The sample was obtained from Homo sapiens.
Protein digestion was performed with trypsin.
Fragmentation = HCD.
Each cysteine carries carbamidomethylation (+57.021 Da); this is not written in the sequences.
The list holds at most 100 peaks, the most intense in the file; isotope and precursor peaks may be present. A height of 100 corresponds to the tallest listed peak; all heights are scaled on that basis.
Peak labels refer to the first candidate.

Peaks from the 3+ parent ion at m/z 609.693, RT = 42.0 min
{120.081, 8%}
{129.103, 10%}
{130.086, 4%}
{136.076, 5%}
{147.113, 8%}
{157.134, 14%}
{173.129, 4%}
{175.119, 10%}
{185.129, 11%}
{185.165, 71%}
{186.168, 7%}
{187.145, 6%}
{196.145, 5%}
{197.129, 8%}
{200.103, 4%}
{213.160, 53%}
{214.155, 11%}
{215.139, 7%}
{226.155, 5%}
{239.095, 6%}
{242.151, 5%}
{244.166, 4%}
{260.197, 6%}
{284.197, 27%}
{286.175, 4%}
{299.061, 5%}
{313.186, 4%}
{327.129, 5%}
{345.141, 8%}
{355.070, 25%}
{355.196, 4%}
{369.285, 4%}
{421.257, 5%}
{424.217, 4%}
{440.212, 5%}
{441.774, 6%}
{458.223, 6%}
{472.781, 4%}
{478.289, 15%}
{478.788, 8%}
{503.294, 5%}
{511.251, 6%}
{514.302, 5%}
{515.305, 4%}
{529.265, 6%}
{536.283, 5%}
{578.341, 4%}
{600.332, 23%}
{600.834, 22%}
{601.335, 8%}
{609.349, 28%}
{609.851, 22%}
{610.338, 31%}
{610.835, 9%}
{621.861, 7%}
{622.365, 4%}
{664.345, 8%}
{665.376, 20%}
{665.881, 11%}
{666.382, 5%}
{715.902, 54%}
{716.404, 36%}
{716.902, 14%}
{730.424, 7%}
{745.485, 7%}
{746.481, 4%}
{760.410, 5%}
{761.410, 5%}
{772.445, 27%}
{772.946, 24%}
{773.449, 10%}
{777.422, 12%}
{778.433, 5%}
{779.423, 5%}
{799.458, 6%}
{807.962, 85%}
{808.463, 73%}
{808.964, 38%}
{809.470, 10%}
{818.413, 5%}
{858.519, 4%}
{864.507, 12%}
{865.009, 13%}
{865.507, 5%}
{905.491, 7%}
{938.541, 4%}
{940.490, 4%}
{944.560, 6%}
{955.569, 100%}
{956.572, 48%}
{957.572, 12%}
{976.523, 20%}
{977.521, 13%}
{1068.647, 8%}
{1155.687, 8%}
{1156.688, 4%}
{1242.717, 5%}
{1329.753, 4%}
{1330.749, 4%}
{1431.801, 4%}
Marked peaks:
175.119	y1+
503.294	y4+
730.424	y6+
858.519	y7+
955.569	y8+
478.289	y8++
1068.647	y9+
1155.687	y10+
578.341	y10++
1242.717	y11+
621.861	y11++
1329.753	y12+
665.376	y12++
715.902	y13++
772.445	y14++
807.962	y15++
864.507	y16++
213.160	b2+
284.197	b3+
938.541	y8-NH3+
799.458	y15-NH3++
185.165	a2+
157.134	int. LA-CO
185.129	int. LA
187.145	int. IT-CO
197.129	int. IT-H2O
214.155	int. IQ-CO
215.139	int. IT
226.155	int. PK
242.151	int. IQ
286.175	int. AIT
186.168	a2+ iso1
478.788	y8++ iso1
622.365	y11++ iso1
665.881	y12++ iso1
666.382	y12++ iso2
716.404	y13++ iso1
716.902	y13++ iso2
772.946	y14++ iso1
773.449	y14++ iso2
808.463	y15++ iso1
808.964	y15++ iso2
809.470	y15++ iso3
865.009	y16++ iso1
865.507	y16++ iso2
956.572	y8+ iso1
957.572	y8+ iso2
1156.688	y10+ iso1
1330.749	y12+ iso1
First choice: VLAITSSSIPKNIQSLR
Certainty: 99%
Not ruled out: none found
Mods: none; Matched intensity: 68%; Cleavages seen: 13 of 16; Source protein: CMP-N-acetylneuraminate-beta-galactosamide-alpha-2,3-sialyltransferase 4 (ST3GAL4, Q11206); Location: 100-116; Organism: Homo sapiens; Neutral mass: 1826.057 Da